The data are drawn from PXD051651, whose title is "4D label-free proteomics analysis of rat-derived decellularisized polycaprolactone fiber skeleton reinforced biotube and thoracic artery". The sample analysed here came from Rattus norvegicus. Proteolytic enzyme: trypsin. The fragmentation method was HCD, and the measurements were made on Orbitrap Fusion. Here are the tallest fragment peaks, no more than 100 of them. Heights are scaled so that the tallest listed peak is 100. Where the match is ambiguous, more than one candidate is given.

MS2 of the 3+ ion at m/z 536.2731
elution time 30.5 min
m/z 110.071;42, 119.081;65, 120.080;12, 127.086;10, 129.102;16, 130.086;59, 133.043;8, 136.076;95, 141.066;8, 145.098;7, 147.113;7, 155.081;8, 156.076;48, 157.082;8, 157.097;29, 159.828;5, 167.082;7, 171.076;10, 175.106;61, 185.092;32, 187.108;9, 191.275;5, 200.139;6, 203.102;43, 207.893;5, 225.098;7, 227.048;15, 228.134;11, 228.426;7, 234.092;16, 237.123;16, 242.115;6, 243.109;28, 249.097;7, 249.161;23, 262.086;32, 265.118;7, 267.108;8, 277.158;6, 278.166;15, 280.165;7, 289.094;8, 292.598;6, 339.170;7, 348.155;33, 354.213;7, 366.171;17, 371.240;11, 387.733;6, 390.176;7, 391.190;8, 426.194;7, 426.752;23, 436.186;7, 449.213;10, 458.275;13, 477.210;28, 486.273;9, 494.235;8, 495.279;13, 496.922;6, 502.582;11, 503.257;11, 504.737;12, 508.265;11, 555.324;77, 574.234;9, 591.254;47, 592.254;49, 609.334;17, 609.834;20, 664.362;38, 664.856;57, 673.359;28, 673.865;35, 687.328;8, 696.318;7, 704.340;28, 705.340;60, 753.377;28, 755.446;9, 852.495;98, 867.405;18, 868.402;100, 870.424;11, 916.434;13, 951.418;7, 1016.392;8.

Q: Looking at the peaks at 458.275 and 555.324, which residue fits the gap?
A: Between the peaks lies a gap of 97.049, matching proline (P), for which the residue mass is 97.053.

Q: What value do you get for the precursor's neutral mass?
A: Multiplying (m/z − 1.00728) by 3 gives a neutral mass of 1605.797 Da.

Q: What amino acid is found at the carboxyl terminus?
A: Arginine (R)

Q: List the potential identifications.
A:
1. TC(+57.02)QVEHPSLPSPVR (prob. 99%)

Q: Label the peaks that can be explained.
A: 852.495: y8 | 555.324: y5 | 664.856: y12-NH3(2+) | 110.071: Imm-H | 664.362: y12-H2O(2+) | 673.865: y12(2+) iso1 | 262.086: b2 | 753.377: y13(2+) | 673.359: y12(2+) | 426.752: y8(2+) | 609.834: y11(2+) iso1 | 609.334: y11(2+) | 234.092: a2 | 278.166: y5(2+) | 458.275: y4 | 495.279: y9(2+) | 371.240: y3 | 755.446: y7 | 486.273: y9-H2O(2+) | 494.235: QVEH internal | 133.043: Imm-C(cam) | 354.213: y3-NH3

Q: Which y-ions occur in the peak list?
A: y3, y4, y5, y7, y8, y9, y11, y12 and y13.

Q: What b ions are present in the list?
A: b2.

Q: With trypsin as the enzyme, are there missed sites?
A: No, none.

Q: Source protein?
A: Rano class II histocompatibility antigen, D-1 beta chain (RT1-Db1, P18211), residues 199 to 212 (other genes whose proteins hold it: 4).